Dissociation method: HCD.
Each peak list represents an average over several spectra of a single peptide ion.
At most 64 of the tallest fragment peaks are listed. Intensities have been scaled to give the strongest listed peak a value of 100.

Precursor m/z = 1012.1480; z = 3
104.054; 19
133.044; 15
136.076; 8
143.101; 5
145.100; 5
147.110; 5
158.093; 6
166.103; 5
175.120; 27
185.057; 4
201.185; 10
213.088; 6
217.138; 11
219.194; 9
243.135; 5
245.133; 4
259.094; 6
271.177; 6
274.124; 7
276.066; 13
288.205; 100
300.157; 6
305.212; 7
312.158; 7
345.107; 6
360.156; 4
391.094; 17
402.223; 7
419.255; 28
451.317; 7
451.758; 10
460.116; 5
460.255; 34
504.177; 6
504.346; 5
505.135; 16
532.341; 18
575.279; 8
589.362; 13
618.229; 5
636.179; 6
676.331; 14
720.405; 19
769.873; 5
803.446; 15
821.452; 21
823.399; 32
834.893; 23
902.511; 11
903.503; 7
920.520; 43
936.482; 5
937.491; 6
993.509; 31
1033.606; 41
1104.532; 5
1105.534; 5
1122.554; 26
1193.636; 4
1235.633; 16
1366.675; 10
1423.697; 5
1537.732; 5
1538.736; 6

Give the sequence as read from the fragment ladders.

Precursor m/z 1012.1480, charge 3+, neutral mass 3033.422 Da.

Take water plus a proton (19.018) as the start and read the y series from the C-terminus:
y1 175.120: +156.102 = R
y2 288.205: +113.085 = L/I
y4 460.255: +172.050 = perhaps D + G (order unknown)
y5 575.279: +115.024 = D
y6 676.331: +101.052 = T
y7 823.399: +147.068 = F
y8 936.482: +113.083 = L/I
y9 993.509: +57.027 = G
y10 1122.554: +129.045 = E
y11 1235.633: +113.079 = L/I
y12 1366.675: +131.042 = M
From the last y ion up to MH+: 1667.75 = residues left unassigned

In the b series, reading runs from the N-terminus and begins at a proton (1.007):
b1 419.255: +418.248 = N with the terminal +304.21
b2 532.341: +113.086 = L/I
b3 589.362: +57.021 = G
b4 720.405: +131.043 = M
b5 821.452: +101.047 = T
b6 920.520: +99.068 = V
b7 1033.606: +113.086 = L/I
b(n) 1193.636: +160.030 = perhaps C + G (order unknown)
b(n) 1423.697: +230.061 = a mass that would fit D + D
b(n) 1537.732: +114.035 = N

b 1537.732 plus y 1366.675 differs from the neutral mass plus two protons by 131.03 = M

These singly charged ions give only part of the sequence: [iTRAQ8plex]-NLGMTVL<160.030><230.061>NMMLEGLFTD<172.050>LR. I and L are not distinguished.

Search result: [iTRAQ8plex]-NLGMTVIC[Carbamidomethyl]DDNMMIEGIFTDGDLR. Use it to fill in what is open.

C[Carbamidomethyl] accounts for the 160.030 gap (calc. 160.031).
DD accounts for the 230.061 gap (calc. 230.054).
GD accounts for the 172.050 gap (calc. 172.048).
Peptide mass: 3033.422 Da (calculated).

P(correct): 99%
Assigned peaks: 175.120 is y1, 288.205 is y2, 460.255 is y4, 575.279 is y5, 676.331 is y6, 823.399 is y7, 936.482 is y8, 993.509 is y9, 1122.554 is y10, 1235.633 is y11, 1366.675 is y12, 419.255 is b1, 532.341 is b2, 589.362 is b3, 720.405 is b4, 821.452 is b5, 920.520 is b6, 1033.606 is b7, 1193.636 is b8, 1423.697 is b10, 1537.732 is b11, 158.093 is y1-NH3, 271.177 is y2-NH3, 1104.532 is y10-H2O, 1105.534 is y10-NH3, 803.446 is b5-H2O, 902.511 is b6-H2O, 903.503 is b6-NH3, 504.346 is a2, 217.138 is internal-MI-CO, 243.135 is internal-IE, 245.133 is internal-MI, 274.124 is internal-IC[Carbamidomethyl], 276.066 is internal-C[Carbamidomethyl]D, 300.157 is internal-IEG, 345.107 is internal-DDN, 391.094 is internal-C[Carbamidomethyl]DD, 504.177 is internal-IC[Carbamidomethyl]DD, 505.135 is internal-C[Carbamidomethyl]DDN, 104.054 is imm(M), 133.044 is imm(C(cam)), 305.212 is tag ion, 937.491 is y8 isotope, 1538.736 is b11 isotope